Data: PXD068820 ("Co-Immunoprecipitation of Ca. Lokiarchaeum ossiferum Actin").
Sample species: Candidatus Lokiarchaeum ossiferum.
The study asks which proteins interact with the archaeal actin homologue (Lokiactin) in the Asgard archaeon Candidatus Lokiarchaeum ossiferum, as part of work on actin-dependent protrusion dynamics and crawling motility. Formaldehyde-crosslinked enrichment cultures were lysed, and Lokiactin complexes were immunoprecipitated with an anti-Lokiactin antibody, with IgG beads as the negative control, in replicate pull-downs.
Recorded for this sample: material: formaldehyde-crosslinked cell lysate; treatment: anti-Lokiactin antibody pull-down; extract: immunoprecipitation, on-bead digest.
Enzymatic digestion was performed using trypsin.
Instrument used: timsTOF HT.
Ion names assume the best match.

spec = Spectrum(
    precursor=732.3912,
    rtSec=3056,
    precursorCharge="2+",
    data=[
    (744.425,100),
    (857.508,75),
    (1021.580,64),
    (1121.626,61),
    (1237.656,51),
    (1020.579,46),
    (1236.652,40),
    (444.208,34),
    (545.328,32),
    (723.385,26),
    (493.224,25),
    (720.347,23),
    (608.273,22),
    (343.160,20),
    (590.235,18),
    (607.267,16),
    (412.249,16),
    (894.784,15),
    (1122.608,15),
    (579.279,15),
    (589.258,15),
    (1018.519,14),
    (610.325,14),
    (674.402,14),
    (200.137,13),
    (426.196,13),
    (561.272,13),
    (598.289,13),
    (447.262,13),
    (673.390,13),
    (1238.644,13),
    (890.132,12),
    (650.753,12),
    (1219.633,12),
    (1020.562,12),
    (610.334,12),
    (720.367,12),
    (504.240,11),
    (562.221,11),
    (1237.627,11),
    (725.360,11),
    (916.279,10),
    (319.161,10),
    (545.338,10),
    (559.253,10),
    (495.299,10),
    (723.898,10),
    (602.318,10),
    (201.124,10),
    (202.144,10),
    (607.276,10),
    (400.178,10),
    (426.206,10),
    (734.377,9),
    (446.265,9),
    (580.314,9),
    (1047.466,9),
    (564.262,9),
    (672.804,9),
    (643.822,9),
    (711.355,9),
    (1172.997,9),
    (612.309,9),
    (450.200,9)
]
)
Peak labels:
446.265: y4
545.328: y5 +V
673.390: y6 +Q
744.425: y7 +A
857.508: y8 +I
1020.579: y9 +Y
1121.626: y10 +T
1236.652: y11 +D
343.160: b3 +NLD
444.208: b4 +T
607.276: b5 +Y
720.347: b6 +I
1018.519: b9 +AQV
1219.633: y11-NH3
610.325: y11-NH3^2
426.196: b4-H2O
589.258: b5-H2O
590.235: b5-NH3
200.137: a2
579.279: a5
723.385: parent-H2O^2
1237.656: y11 M+1
Proposed sequence: NLDTYIAQVGELK [near certain]
Elemental formula: C65H106N16O22; Calculated monoisotopic mass: 1462.7668 Da; Precursor error: +0.7 ppm; Explained intensity: 55%; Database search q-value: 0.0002; From protein: Chromosome partition protein Smc (NEF87_000731, A0ABY6HPH9); Measured neutral mass: 1462.768 Da; Residues whose order the peaks leave open: N1-L2, G10-K13